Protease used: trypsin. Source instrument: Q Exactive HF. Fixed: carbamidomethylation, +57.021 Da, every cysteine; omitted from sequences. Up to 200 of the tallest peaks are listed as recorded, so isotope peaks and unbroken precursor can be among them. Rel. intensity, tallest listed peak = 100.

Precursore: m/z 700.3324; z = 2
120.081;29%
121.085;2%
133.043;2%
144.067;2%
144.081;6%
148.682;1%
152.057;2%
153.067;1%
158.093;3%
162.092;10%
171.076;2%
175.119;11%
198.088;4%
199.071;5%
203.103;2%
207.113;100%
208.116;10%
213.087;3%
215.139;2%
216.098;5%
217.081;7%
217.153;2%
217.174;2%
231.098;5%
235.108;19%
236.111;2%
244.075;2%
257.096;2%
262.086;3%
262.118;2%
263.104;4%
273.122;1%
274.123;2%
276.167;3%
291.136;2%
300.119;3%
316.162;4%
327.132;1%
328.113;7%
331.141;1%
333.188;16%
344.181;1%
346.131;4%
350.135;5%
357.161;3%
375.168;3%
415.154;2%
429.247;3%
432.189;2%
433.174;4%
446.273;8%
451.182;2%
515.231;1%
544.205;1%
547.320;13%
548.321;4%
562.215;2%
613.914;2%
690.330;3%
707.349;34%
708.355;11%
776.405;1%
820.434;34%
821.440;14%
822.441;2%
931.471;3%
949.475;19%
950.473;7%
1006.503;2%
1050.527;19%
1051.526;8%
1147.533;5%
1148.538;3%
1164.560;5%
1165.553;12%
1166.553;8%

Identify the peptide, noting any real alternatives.
SFN(+0.98)TELCTLGTR
ID confidence: 0.99

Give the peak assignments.
120.08 = F immonium | 121.09 = F immonium isotope | 133.04 = C(cam) immonium | 158.09 = y1-NH3+ | 175.12 = y1+ | 199.07 = internal N(+0.98)T-H2O | 203.10 = internal TE-CO | 207.11 = a2+ | 208.12 = a2+ isotope | 213.09 = internal TE-H2O | 215.14 = internal TL | 217.08 = internal N(+0.98)T | 231.10 = internal TE | 235.11 = b2+ | 236.11 = b2+ isotope | 244.08 = internal CT-H2O | 262.09 = internal CT | 263.10 = internal FN(+0.98) | 274.12 = internal LC | 276.17 = y2+ | 316.16 = y3-NH3+ | 333.19 = y3+ | 344.18 = internal TEL | 350.14 = b3+ | 357.16 = internal LCT-H2O | 375.17 = internal LCT | 429.25 = y4-NH3+ | 432.19 = internal CTLG | 433.17 = b4-H2O+ | 446.27 = y4+ | 451.18 = b4+ | 547.32 = y5+ | 548.32 = y5+ isotope | 562.22 = b5-H2O+ | 690.33 = y6-NH3+ | 707.35 = y6+ | 708.36 = y6+ isotope | 820.43 = y7+ | 821.44 = y7+ isotope | 822.44 = y7+ 2nd isotope | 931.47 = y8-H2O+ | 949.48 = y8+ | 950.47 = y8+ isotope | 1050.53 = y9+ | 1051.53 = y9+ isotope | 1147.53 = y10-H2O+ | 1148.54 = y10-H2O+ isotope | 1165.55 = y10+ | 1166.55 = y10+ isotope

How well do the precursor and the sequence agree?
The theoretical value, m/z 700.3297, yields a relative error of +3.8 ppm.

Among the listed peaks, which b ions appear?
b2, b3 and b4.

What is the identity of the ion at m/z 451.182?
The peak at m/z 451.182 is assigned to b4+, which represents the first 4 residues (SFNT), charge 1+.